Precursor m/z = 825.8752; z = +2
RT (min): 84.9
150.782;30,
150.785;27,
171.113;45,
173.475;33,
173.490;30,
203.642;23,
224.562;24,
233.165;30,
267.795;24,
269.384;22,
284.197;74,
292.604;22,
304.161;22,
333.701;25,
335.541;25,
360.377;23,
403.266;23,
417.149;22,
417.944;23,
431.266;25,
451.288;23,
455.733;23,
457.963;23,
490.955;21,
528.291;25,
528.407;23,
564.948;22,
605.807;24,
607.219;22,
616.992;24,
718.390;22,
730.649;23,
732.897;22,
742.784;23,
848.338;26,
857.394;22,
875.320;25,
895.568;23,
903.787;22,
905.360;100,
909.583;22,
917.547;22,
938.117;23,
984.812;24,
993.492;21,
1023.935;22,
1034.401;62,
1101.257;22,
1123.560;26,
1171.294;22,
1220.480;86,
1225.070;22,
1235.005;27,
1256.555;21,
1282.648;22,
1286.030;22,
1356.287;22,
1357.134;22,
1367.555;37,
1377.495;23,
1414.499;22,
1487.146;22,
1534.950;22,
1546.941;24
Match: VAIFWEGNDEGEER
Conf.: 99%
PTMs: none | Chemical formula: C72H103N19O26 | Calculated monoisotopic mass: 1649.7322 Da | Mass error: +2.2 ppm | Explained intensity: 27% | Protein match: Acetyl-coenzyme A synthetase (CHLRE_01g071662v5, A0A2K3E8I5) | Location: 71-84 | Neutral mass: 1649.736 Da | Residues whose order the peaks leave open: V1-A2, N8-E12, E13-R14
Labelled peaks:
b2 171.113
b3 284.197
y2 304.161
b4 431.266
y7 848.338
y8 905.360
y9 1034.401
y10 1220.480
y11 1367.555

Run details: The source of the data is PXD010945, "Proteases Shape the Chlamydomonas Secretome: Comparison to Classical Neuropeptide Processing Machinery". Source organism: Chlamydomonas reinhardtii. Experimental condition: material: soluble secretome of mating gametes; extract: SDS-PAGE gel slice, tryptic digest. Digestion protease: trypsin. Data acquired on Orbitrap Fusion.